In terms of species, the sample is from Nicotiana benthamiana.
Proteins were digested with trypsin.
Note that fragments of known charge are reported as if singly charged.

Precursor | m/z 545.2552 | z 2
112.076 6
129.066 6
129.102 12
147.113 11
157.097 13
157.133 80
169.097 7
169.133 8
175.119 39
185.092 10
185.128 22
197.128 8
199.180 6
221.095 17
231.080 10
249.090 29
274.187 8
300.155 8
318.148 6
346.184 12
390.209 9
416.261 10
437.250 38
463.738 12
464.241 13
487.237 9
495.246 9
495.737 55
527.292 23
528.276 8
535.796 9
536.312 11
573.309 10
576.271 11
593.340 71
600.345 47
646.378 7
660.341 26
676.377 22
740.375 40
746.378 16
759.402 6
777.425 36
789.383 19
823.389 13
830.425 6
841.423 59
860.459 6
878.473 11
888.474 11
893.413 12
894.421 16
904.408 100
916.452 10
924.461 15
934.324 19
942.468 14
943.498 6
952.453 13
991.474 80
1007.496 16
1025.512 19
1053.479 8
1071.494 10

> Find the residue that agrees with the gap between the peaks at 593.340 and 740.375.
The difference is 147.035, which corresponds to methionine (M) with oxidation, residue mass 147.035.

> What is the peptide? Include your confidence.
M[Oxidation]TTM[Oxidation]GVYVR
Match probability: 99%

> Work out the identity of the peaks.
175.119 (y_1) | 185.092 (b_2-CH4SO) | 221.095 (a_2) | 231.080 (b_2-H2O) | 249.090 (b_2) | 274.187 (y_2) | 437.250 (y_3) | 593.340 (y_5) | 676.377 (y_6-CH4SO) | 740.375 (y_6) | 777.425 (y_7-CH4SO) | 841.423 (y_7) | 878.473 (y_8-CH4SO) | 924.461 (y_8-H2O) | 942.468 (y_8)

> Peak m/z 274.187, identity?
m/z 274.187: y_2, the last 2 residues (VR), charge 1+.

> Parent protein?
Pre-mRNA-splicing factor 38 (LOC104224996, A0A1U7W4T8, Nicotiana sylvestris), residues 134 to 142; number of other genes with the same peptide: 2.